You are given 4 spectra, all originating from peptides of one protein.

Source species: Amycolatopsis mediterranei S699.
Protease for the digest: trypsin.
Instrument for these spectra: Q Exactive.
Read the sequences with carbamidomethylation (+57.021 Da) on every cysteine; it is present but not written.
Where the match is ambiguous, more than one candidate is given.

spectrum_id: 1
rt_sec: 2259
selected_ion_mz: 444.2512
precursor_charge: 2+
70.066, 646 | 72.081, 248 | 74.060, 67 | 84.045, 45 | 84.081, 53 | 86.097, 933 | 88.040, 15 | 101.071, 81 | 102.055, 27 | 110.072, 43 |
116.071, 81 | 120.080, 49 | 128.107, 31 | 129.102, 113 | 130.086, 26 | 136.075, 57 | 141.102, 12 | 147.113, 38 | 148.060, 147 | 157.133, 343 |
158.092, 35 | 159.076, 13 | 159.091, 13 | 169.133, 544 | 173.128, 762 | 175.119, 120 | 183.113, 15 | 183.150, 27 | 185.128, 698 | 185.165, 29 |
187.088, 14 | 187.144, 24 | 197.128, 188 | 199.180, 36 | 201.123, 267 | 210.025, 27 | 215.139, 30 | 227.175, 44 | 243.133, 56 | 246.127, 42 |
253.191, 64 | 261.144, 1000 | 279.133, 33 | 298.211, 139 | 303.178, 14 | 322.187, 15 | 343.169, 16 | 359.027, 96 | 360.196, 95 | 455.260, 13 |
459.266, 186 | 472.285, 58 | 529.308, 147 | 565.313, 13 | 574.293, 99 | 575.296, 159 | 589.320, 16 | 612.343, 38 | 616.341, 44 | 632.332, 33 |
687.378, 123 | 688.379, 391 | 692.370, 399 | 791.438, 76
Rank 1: TVLDVGGAR
ID confidence: 99%
Identified fragments: y1 (175.119); y3 (303.178); y4 (360.196); y5 (459.266); y6 (574.293); y7 (687.378); b2 (201.123); y1-NH3 (158.092); y4-NH3 (343.169); y6-NH3 2+ (279.133); b2-H2O (183.113); a1 (74.060); a2 (173.128); V immonium (72.081); L/I immonium (86.097); D immonium (88.040)

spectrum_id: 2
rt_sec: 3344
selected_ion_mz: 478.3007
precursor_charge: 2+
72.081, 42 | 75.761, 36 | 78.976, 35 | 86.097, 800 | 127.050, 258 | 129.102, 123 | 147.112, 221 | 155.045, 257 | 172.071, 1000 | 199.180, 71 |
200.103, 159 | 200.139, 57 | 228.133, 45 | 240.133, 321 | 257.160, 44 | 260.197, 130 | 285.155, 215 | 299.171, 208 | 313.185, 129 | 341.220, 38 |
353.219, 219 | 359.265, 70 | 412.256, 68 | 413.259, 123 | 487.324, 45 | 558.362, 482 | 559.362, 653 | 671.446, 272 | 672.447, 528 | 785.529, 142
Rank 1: GNLLAQVLK
ID confidence: 99%
Identified fragments: y1 (147.112); y2 (260.197); y3 (359.265); y4 (487.324); y5 (558.362); y6 (671.446); b2 (172.071); b3 (285.155); y1-H2O (129.102); b2-NH3 (155.045); a3 (257.160); int. AQ (200.103); int. NL-CO (200.139); int. NL (228.133); int. AQV (299.171); int. LAQ (313.185); int. NLL (341.220); int. NLLA (412.256); V immonium (72.081); L/I immonium (86.097)

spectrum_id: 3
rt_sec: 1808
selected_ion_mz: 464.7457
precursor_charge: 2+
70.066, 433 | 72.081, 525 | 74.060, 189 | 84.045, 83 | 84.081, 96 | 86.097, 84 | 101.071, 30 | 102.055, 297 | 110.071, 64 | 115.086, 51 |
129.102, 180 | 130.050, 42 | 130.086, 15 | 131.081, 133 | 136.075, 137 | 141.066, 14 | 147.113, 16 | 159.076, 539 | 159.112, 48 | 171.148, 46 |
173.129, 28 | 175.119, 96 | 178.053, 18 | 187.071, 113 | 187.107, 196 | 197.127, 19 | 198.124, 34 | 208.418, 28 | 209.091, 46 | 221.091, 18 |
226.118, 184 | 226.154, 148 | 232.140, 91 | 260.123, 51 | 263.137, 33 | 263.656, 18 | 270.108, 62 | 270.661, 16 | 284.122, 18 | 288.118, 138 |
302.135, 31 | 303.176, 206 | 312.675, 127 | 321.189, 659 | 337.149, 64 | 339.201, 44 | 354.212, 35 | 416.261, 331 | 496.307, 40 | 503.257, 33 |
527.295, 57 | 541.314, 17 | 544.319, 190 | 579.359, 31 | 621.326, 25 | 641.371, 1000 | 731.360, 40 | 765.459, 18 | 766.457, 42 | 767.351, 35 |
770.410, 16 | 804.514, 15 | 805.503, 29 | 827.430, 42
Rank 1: TGEPQLAGR
ID confidence: 99%
Identified fragments: y1 (175.119); y2 (232.140); y3 (303.176); y4 (416.261); y5 (544.319); y6 (641.371); y6 2+ (321.189); y7 (770.410); y8 (827.430); b2 (159.076); b3 (288.118); y5-NH3 (527.295); y6-NH3 2+ (312.675); b2-H2O (141.066); b3-H2O (270.108); a1 (74.060); a2 (131.081); a3 (260.123); int. GE (187.071); int. PQ-CO (198.124); int. PQ (226.118); int. GEP (284.122); int. PQL (339.201); P immonium (70.066); E-H2O immonium (84.045); L/I immonium (86.097); Q immonium (101.071); E immonium (102.055)

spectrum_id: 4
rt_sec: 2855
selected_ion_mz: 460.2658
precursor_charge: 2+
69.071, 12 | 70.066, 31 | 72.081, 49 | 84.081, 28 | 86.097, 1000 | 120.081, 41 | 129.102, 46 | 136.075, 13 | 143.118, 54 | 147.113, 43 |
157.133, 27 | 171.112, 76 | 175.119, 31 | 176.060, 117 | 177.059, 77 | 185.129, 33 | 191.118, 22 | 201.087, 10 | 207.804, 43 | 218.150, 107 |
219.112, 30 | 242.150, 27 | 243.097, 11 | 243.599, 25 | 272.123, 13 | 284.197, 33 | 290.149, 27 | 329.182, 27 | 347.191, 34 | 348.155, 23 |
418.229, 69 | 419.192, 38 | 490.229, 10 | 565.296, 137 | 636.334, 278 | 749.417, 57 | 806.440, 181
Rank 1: LGIAFAEAK
ID confidence: 99%
Identified fragments: y1 (147.113); y2 (218.150); y3 (347.191); y4 (418.229); y5 (565.296); y6 (636.334); y7 (749.417); y8 (806.440); b2 (171.112); b3 (284.197); y1-H2O (129.102); y3-H2O (329.182); a2 (143.118); int. IA-CO (157.133); int. IA (185.129); int. AF-CO (191.118); int. AE (201.087); int. AF (219.112); int. GIA (242.150); int. AEA (272.123); int. AFA (290.149); int. FAE (348.155); int. AFAE (419.192); K-NH3 immonium (84.081); L/I immonium (86.097); F immonium (120.081)

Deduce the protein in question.
O-methyltransferase family protein (RAM_27730, A0A9R0UAS4).

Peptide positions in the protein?
LGIAFAEAK (13-21), TGEPQLAGR (118-126), TVLDVGGAR (172-180), GNLLAQVLK (181-189).

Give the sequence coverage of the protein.
Coverage by residue: 36 of 338 (11%).